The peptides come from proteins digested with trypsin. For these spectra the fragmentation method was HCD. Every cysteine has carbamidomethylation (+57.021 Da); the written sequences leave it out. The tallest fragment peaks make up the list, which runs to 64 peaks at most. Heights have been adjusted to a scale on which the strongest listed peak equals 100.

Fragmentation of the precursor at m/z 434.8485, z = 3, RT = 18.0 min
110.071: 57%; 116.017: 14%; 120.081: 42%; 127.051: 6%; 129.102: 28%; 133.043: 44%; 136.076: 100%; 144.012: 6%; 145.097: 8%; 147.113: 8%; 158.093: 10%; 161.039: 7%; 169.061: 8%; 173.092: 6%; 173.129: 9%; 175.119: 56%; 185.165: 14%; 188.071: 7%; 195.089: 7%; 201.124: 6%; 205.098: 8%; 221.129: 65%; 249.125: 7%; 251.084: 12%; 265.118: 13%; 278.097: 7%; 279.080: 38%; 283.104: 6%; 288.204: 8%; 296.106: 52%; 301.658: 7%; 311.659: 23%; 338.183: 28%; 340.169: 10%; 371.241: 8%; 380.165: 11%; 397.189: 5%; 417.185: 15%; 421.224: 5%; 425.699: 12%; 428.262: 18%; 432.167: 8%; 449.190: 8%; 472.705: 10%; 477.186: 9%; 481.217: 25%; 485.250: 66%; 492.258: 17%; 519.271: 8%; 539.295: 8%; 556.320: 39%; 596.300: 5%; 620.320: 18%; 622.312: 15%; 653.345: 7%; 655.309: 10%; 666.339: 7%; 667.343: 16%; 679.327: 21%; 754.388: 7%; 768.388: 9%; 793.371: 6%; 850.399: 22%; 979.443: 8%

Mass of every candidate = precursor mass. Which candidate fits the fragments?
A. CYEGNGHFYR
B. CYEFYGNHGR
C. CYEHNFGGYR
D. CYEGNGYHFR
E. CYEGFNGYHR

The answer is A, CYEGNGHFYR.

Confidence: 0.99
Explained peaks: 136.076 [immonium Y], 485.250 [y3], 110.071 [immonium H], 175.119 [y1], 296.106 [a2], 133.043 [a1], 120.081 [immonium F], 338.183 [y2], 481.217 [y8-H2O++], 311.659 [y4++], 850.399 [y7], 679.327 [y5], 622.312 [y4], 417.185 [y7-NH3++], 425.699 [y7++], 340.169 [y5++], 158.093 [y1-NH3], 979.443 [y8], 195.089 [internal GH], 793.371 [y6], 397.189 [y6++]